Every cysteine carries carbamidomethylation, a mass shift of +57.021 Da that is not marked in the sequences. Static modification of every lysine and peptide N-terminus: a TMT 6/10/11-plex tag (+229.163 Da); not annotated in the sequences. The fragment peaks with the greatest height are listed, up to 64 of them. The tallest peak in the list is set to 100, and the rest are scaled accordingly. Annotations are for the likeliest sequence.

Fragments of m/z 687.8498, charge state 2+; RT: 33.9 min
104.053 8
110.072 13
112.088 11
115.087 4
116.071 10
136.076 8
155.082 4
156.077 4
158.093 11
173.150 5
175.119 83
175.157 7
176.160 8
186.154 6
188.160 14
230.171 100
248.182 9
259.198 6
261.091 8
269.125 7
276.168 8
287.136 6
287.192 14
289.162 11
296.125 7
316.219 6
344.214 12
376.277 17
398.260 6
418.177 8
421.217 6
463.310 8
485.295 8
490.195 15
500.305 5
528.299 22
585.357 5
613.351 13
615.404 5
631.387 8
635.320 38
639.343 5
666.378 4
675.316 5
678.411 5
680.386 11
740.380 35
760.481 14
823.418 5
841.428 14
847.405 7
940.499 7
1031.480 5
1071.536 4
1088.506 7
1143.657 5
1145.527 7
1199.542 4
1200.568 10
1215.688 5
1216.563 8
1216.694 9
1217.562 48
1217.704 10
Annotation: y1 175.119, y5 635.320, y7 847.405, y9 1031.480, y10 1088.506, b1 287.192, b2 344.214, b4 528.299, b6 740.380, b7 841.428, b8 940.499, b9 1071.536, y1-NH3 158.093, y2-NH3 287.136, y3-NH3 418.177, b7-H2O 823.418, a1 259.198, a2 316.219, a4 500.305, immonium M 104.053, immonium R-NH3 112.088, whole tag 230.171
Call: GGPSPDTVMER, probability 99%
PTMs: only the fixed ones | Molecular formula: C54[13C]4H96N15[15N]O20S | Calculated mass: 1373.6812 Da | Precursor mass error: +2.8 ppm | Share of listed intensity explained: 52% | Cleavages seen: 8 of 10 | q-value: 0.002 | From protein: Phosphoglucomutase 5 (PGM5, I3KD25) | Taxon: Oreochromis niloticus | Precursor neutral mass: 1373.685 Da | Peptide ends: one end was not made by the enzyme | Order not shown by the fragments: P3-S4, P5-D6

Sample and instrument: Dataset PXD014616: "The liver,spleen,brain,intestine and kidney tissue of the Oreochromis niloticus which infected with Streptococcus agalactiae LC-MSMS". Source organism: Oreochromis niloticus niloticus. Experimental condition: fraction: 5. Proteolysis: trypsin. Spectra from Q Exactive, fragmentation method HCD.